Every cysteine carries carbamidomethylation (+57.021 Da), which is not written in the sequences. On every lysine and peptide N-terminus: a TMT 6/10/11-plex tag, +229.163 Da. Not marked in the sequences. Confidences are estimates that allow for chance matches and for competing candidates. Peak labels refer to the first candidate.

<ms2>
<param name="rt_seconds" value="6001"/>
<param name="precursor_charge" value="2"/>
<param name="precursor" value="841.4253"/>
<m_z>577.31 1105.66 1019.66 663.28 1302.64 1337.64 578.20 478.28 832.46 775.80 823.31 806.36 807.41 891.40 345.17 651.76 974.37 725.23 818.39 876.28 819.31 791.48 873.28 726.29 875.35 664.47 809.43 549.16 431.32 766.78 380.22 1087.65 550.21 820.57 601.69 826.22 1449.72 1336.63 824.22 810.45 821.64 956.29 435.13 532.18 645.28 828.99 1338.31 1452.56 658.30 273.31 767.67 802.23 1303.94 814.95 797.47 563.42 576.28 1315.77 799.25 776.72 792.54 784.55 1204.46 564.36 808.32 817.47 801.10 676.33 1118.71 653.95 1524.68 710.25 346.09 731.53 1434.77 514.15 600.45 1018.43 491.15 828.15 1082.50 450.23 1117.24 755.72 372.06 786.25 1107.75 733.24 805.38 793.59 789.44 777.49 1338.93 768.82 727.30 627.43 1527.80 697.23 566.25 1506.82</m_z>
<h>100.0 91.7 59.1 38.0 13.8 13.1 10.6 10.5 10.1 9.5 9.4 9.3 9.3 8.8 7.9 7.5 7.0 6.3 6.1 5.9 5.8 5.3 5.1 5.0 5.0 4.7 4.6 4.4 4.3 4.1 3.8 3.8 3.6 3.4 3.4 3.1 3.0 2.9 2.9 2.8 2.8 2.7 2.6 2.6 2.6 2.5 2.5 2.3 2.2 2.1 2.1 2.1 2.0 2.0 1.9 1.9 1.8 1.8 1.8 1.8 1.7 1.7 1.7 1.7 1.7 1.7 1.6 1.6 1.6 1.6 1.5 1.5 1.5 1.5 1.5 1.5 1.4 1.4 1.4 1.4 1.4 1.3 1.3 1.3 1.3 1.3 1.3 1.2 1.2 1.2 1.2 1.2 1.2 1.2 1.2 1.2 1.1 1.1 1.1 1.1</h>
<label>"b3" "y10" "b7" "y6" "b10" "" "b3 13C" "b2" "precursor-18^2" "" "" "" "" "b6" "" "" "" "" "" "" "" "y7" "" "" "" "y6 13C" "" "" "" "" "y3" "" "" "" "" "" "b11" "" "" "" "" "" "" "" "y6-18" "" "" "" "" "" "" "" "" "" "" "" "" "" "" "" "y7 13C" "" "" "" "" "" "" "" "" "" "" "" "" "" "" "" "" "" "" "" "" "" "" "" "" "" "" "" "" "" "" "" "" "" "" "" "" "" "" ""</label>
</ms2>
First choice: TFVPGCQPGEFTL
Estimated probability: 99%
PTMs: only the fixed ones; Monoisotopic mass: 1680.8384 Da; Mass error: -1.4 ppm; Cleavages seen: 6 of 12

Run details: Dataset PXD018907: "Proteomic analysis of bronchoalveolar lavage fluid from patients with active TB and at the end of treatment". The sample derives from Homo sapiens. BALF supernatant filtered, concentrated, albumin/IgG depleted, acetone precipitated, FASP trypsin digestion, TMT 10-plex labelling, pooled, C18 StageTip high-pH fractionation (10 fractions); nanoLC C18, Orbitrap Fusion Lumos, positive DDA SPS-MS3. Recorded for this sample: material: bronchoalveolar lavage fluid supernatant; mixed groups: active TB pretreatment and end of treatment in one TMT set; extract: albumin and IgG depleted, C18 StageTip fractionated peptides; fraction: fraction 5. Peptides were generated by digestion with trypsin. Data were collected with CID fragmentation on Orbitrap Fusion Lumos. Fragment masses are of low resolution, good to about 0.5 m/z.